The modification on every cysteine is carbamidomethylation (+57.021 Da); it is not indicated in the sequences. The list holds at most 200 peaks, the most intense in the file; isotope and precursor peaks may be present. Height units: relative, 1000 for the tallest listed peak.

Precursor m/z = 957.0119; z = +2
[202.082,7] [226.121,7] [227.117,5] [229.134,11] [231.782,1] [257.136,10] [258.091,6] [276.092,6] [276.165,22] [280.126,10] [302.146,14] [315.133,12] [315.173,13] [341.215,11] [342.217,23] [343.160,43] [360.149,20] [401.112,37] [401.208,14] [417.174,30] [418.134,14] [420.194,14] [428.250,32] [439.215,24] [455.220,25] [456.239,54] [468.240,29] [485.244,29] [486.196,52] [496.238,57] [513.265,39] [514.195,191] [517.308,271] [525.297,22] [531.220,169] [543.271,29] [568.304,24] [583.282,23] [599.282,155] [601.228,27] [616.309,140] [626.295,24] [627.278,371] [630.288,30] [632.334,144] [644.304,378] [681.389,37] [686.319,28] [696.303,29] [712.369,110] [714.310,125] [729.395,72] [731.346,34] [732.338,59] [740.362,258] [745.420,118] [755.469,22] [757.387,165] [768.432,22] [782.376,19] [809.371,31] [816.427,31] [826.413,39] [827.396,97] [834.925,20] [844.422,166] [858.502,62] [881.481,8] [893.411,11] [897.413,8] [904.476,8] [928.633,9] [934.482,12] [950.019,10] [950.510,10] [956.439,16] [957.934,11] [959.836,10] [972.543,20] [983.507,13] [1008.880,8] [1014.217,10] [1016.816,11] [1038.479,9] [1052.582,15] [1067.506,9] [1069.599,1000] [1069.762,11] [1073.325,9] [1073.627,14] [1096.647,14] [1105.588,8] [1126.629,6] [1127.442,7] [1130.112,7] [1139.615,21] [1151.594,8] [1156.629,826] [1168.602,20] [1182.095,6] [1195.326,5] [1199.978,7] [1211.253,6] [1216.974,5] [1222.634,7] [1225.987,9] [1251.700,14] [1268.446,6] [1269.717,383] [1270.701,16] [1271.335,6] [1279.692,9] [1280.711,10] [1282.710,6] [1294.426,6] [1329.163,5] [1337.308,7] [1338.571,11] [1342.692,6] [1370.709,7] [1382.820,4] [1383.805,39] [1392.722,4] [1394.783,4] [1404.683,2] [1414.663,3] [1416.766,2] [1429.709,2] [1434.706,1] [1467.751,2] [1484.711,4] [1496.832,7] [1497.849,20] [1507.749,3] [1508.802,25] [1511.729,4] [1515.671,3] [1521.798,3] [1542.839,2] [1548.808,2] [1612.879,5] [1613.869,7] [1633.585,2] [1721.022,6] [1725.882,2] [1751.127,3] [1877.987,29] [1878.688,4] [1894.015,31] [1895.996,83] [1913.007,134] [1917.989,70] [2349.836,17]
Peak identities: 276.165 is y2 +TR, 517.308 is y5 +GAL, 632.334 is y6 +D, 745.420 is y7 +I, 858.502 is y8 +L, 972.543 is y9 +N, 1069.599 is y10 +P, 1156.629 is y11 +S, 1269.717 is y12 +L, 1496.832 is y14 +NL, 417.174 is b4, 531.220 is b5 +N, 644.304 is b6 +L, 757.387 is b7 +L, 844.422 is b8 +S, 1168.602 is b11 +PNL, 1052.582 is y10-NH3, 1139.615 is y11-NH3, 1251.700 is y12-H2O, 514.195 is b5-NH3, 626.295 is b6-H2O, 627.278 is b6-NH3, 740.362 is b7-NH3, 826.413 is b8-H2O, 827.396 is b8-NH3, 1038.479 is b10-NH3, 1507.749 is b15-NH3, 616.309 is a6, 729.395 is a7, 816.427 is a8, 1913.007 is precursor, 341.215 is NLL internal, 343.160 is IDN internal, 428.250 is NLLS internal
First choice: GMIDNLLSPNLIDGALTR
Assignment confidence: 0.99
Next best: -
Modifications: none; Calculated monoisotopic mass: 1912.0088 Da; Precursor mass error: +0.2 ppm; Bond coverage: 11 of 17; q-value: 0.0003; Observed mass: 1912.009 Da; Residues the ladder does not order: G1-D4, G14-L16, T17-R18

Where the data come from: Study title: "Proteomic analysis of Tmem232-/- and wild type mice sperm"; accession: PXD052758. Sample source (organism): Mus musculus. Recorded for this sample: material: sperm from caudal epididymis; time: 8 weeks old; multiplexed genotypes: Tmem232 knockout and wild type. enzyme=trypsin. Instrument used: timsTOF Pro. Multiply charged fragments may be listed at their singly charged m/z, since the data were charge-deconvoluted.